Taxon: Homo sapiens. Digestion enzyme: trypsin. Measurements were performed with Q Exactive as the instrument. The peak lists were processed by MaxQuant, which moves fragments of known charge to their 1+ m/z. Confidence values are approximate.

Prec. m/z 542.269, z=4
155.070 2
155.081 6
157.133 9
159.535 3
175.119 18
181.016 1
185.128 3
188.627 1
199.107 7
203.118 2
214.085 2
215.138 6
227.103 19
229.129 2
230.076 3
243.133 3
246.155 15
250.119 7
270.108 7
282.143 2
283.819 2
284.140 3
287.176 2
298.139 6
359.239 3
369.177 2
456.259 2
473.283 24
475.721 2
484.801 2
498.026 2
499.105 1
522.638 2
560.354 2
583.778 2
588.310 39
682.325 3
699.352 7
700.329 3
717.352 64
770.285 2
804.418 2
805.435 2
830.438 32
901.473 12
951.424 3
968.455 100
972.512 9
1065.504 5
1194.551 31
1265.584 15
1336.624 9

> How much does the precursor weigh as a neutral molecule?
Take the m/z, subtract 1.00728, multiply what remains by 4, and you get 2165.047 Da.

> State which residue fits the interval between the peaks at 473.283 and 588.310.
With a residue mass of 115.027, aspartate (D) matches the gap of 115.027.

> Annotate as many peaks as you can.
internal PG: 155.081
internal AL-CO: 157.133
y1+: 175.119
internal AL: 185.128
internal PE-CO: 199.107
internal LE-CO: 215.138
internal PE: 227.103
y2-NH3+: 229.129
internal DN: 230.076
internal LE: 243.133
y2+: 246.155
internal PGD: 270.108
internal PEA: 298.139
y3+: 359.239
internal PEAA: 369.177
y4-NH3+: 456.259
y4+: 473.283
b9-H2O++: 475.721
y5+: 588.310
b6-NH3+: 682.325
b6+: 699.352
y6-NH3+: 700.329
y6+: 717.352
y7+: 830.438
y8+: 901.473
b9-NH3+: 951.424
b9+: 968.455
y9+: 972.512
b10+: 1065.504
b11+: 1194.551
b12+: 1265.584
b13+: 1336.624

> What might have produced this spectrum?
RREEGAPGDPEAALEDNLAR
Assignment confidence: firm

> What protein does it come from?
Mannosyl-oligosaccharide 1,2-alpha-mannosidase IA (MAN1A1, P33908), residues 104 to 123.